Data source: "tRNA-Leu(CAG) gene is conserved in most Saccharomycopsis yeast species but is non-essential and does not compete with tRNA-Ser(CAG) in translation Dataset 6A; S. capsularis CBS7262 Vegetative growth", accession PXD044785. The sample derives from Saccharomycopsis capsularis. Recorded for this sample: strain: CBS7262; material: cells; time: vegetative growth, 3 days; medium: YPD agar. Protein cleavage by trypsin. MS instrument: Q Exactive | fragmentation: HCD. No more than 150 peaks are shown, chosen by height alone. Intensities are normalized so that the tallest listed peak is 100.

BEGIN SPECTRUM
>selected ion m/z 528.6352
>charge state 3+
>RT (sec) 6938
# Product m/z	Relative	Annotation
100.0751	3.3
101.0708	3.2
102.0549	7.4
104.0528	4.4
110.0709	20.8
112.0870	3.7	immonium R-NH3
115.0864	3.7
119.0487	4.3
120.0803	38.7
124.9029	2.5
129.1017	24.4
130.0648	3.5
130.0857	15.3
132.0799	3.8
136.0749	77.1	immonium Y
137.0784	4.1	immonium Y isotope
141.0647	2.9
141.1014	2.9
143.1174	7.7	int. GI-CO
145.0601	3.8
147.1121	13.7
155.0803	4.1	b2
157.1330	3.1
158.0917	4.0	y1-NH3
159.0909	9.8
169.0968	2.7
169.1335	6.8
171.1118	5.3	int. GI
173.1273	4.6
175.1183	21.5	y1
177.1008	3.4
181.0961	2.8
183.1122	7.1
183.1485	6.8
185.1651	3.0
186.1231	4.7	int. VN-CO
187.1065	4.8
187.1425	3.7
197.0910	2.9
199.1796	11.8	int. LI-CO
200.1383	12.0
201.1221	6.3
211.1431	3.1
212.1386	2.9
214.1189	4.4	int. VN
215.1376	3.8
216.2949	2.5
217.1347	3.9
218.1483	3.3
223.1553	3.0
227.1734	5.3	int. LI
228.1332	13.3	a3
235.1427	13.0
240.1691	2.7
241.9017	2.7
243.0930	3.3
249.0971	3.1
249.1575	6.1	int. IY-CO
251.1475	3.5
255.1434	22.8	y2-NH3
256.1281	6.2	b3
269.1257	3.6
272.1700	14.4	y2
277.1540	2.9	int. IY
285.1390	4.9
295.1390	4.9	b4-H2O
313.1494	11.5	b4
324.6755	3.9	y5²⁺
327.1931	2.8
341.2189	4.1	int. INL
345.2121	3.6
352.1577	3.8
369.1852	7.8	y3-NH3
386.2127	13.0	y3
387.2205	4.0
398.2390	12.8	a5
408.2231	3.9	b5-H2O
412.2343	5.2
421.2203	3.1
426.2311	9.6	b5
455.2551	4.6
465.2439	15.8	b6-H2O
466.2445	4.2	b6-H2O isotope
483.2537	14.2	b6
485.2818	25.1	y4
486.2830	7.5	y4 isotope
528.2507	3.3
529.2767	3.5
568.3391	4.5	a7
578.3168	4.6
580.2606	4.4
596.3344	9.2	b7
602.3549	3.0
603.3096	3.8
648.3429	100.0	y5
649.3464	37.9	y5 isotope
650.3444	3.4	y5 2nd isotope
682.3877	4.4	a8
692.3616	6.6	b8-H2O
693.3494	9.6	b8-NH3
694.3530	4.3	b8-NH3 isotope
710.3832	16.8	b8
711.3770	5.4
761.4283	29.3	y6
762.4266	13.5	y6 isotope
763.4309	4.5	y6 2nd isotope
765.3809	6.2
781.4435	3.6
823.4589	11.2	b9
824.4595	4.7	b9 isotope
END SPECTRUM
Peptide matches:
* PGTGIGINLIYVNPR [high, 99%]
Mods: none
Theoretical neutral mass: 1582.8831 Da
Precursor error: +0.4 ppm
Explained intensity: 63%
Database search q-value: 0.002
Protein: Fatty acid synthase subunit beta (DASC09_062620, A0AAV5QXV4)
Residues: 645-659